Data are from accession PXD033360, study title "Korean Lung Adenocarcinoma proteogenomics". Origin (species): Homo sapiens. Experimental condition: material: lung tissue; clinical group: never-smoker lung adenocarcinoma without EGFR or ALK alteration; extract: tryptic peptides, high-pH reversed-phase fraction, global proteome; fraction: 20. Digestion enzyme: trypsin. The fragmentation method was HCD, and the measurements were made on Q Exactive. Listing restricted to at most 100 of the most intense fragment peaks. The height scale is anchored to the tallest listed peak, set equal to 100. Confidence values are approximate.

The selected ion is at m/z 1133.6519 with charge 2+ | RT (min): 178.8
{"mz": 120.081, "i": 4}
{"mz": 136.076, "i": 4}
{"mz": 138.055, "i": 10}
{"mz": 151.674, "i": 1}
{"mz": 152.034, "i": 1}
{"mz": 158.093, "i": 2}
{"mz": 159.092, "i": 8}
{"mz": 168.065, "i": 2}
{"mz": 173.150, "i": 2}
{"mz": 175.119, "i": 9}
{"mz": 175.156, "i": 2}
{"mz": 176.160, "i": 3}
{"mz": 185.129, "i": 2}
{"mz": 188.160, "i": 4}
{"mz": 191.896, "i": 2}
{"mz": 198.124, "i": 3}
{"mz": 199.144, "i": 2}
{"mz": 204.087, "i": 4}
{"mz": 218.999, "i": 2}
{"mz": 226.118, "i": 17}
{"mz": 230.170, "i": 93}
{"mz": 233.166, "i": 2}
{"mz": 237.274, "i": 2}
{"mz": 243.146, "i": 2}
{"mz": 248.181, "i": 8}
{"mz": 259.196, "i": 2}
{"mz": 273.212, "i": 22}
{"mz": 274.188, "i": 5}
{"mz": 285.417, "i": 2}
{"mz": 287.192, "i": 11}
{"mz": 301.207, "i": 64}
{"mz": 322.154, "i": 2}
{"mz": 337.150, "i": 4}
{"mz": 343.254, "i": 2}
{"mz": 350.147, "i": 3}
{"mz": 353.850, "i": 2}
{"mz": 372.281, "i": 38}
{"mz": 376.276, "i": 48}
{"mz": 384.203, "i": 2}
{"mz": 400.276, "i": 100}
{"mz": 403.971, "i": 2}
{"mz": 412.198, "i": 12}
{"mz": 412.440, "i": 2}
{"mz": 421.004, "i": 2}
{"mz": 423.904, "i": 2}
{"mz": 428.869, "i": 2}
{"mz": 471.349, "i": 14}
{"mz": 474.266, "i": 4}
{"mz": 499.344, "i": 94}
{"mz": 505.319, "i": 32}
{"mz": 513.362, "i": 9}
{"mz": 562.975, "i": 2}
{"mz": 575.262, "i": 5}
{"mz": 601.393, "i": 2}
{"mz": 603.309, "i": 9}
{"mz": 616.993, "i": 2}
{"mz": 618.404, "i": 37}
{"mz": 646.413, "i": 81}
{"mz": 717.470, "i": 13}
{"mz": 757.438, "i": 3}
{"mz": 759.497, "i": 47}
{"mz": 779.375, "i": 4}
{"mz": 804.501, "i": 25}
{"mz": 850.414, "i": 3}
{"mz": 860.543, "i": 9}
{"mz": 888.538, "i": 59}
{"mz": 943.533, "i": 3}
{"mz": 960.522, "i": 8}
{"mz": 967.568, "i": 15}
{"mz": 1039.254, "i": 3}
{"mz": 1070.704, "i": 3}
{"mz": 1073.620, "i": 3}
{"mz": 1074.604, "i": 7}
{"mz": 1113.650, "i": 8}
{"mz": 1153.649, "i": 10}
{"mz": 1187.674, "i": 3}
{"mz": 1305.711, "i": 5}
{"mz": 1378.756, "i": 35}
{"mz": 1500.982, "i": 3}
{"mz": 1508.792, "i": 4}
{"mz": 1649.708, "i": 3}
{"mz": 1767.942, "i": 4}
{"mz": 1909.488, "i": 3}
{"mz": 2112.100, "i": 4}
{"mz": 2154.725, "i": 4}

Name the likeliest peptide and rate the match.
  [TMT6plex]-AVVFLEPQWYSVLEK[TMT6plex]	0.99

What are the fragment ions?
imm(F): 120.081
imm(Y): 136.076
imm(W): 159.092
int PQ-CO: 198.124
int VV: 199.144
int PQ: 226.118
intact tag: 230.170
a1+: 273.212
b1+: 301.207
a2+: 372.281
y1+: 376.276
b2+: 400.276
int PQW: 412.198
a3+: 471.349
b3+: 499.344
y2+: 505.319
int PQWY: 575.262
y3+: 618.404
b4+: 646.413
y4+: 717.470
b5+: 759.497
y5+: 804.501
a6+: 860.543
b6+: 888.538
y6+: 967.568
b8+: 1113.650
y7+: 1153.649
y9+: 1378.756
y12+: 1767.942

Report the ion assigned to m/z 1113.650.
The peak at m/z 1113.650 is the ion b8+, which here means the first 8 residues (AVVFLEPQ), charge 1+.